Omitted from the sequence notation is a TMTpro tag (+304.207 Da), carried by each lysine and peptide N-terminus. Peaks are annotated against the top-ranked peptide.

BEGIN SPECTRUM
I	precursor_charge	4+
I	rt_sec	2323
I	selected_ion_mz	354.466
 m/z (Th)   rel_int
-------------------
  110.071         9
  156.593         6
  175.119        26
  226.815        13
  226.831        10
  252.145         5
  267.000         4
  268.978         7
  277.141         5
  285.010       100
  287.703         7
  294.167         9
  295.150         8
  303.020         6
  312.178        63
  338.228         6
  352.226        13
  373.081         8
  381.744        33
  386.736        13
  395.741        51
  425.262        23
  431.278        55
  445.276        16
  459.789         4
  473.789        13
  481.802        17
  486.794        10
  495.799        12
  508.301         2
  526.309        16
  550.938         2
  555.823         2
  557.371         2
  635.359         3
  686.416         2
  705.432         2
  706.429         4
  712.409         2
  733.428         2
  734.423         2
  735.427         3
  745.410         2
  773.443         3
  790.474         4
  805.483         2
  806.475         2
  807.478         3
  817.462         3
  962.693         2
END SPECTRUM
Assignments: 175.119 -> y1 | 312.178 -> y2 | 156.593 -> y2^2+ | 425.262 -> y3 | 526.309 -> y4 | 712.409 -> y6 | 287.703 -> b2^2+ | 352.226 -> b3^2+ | 790.474 -> b4 | 395.741 -> b4^2+ | 445.276 -> b5^2+ | 495.799 -> b6^2+ | 294.167 -> y2-18 | 295.150 -> y2-17 | 508.301 -> y4-18 | 557.371 -> b2-17 | 686.416 -> b3-17 | 773.443 -> b4-17 | 386.736 -> b4-18^2+ | 486.794 -> b6-18^2+ | 110.071 -> H immonium
Proposed sequence: IRESVTIHR
ID confidence: 0.99
Theoretical neutral mass: 1413.8377 Da | Explained intensity: 48% | Bonds covered: 7 of 8 | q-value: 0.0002 | Residues whose order the peaks leave open: I1-R2

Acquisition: The digest was prepared with trypsin. Which instrument? Orbitrap Fusion Lumos.